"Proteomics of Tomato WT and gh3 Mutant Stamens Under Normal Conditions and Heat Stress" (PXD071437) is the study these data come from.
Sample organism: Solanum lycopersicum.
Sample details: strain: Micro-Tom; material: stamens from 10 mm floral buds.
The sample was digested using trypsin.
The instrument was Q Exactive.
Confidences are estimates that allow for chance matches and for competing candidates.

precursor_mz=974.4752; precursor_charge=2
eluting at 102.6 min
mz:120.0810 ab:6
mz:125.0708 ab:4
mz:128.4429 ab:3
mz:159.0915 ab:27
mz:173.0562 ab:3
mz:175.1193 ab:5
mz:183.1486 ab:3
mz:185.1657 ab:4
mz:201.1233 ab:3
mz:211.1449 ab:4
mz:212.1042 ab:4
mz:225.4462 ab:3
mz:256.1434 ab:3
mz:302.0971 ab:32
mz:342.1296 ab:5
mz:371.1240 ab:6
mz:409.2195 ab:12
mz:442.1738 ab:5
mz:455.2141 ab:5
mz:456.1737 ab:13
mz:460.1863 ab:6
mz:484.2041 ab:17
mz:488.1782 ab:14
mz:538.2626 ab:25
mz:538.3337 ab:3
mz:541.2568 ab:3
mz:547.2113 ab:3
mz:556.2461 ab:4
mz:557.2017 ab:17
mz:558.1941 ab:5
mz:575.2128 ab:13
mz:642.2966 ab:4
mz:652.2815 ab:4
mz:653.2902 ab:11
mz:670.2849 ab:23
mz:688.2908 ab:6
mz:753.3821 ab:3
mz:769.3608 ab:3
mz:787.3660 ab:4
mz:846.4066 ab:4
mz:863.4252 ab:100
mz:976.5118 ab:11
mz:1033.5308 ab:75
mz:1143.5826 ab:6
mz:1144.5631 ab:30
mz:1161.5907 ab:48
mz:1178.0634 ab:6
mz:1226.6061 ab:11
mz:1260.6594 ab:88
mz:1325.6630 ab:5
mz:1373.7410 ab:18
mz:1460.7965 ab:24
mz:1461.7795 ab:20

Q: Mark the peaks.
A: 120.0810 imm F, 159.0915 imm W, 173.0562 b2, 175.1193 y1, 183.1486 int. LP-CO, 201.1233 int. SI, 211.1449 int. LP, 302.0971 b3, 409.2195 y3, 455.2141 int. PIDE, 460.1863 a4, 488.1782 b4, 538.2626 y4, 547.2113 a5, 557.2017 b5-H2O, 575.2128 b5, 653.2902 y5, 670.2849 b6-H2O, 688.2908 b6, 769.3608 b7-H2O, 787.3660 b7, 846.4066 y7-NH3, 863.4252 y7, 976.5118 y8, 1033.5308 y9, 1143.5826 y10-H2O, 1144.5631 y10-NH3, 1161.5907 y10, 1260.6594 y11, 1373.7410 y12

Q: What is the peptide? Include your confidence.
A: N(deam)GEWSIVQGLPIDEFSR, probability 99%

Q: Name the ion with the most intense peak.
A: That's y7 at m/z 863.4252, in other words the last 7 residues (PIDEFSR), charge 1+.

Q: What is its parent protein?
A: Malate dehydrogenase (A0A3Q7I7B3), residues 301 to 317.